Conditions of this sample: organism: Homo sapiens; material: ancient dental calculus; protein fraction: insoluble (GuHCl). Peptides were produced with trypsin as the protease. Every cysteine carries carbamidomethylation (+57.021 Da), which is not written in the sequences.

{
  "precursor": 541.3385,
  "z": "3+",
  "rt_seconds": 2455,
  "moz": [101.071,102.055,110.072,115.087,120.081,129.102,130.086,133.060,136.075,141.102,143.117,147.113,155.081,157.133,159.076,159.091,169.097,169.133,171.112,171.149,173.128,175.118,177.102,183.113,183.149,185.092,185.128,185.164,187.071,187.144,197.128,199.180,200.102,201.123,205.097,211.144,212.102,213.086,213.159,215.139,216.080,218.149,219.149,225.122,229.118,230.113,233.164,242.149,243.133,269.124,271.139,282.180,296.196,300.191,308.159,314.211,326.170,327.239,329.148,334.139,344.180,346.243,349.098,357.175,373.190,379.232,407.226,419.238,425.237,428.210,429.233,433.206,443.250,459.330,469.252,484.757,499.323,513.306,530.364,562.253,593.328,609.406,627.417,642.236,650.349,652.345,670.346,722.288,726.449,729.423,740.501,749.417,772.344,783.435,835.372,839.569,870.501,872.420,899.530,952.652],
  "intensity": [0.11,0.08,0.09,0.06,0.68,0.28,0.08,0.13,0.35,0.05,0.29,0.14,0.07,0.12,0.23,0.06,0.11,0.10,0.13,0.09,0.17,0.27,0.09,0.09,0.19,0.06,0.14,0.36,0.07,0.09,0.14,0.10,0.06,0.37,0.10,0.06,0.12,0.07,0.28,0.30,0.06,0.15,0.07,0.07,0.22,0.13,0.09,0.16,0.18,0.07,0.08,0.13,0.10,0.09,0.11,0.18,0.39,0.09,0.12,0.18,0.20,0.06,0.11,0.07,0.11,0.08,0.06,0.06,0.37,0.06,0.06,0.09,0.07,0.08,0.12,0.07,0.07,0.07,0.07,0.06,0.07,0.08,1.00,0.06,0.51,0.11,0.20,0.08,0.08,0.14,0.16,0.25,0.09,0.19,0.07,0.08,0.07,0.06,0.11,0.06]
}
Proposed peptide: TGAAQAVALVLPALK(me)GK
How sure: tentative
Observed mass: 1620.994 Da
Annotation: 101.07: immonium Q | 129.10: y1-H2O | 130.09: y1-NH3 | 147.11: y1 | 159.08: b2 | 200.10: int GAA | 212.10: b3-H2O | 230.11: b3 | 242.15: int AVA | 271.14: int AAQ | 282.18: int LPA | 314.21: y6 2+ | 327.24: int ALK(me) | 346.24: y3 | 459.33: y4 | 530.36: y5 | 627.42: y6 | 652.35: b8-H2O | 670.35: b8 | 740.50: y7 | 783.44: b9 | 839.57: y8 | 952.65: y9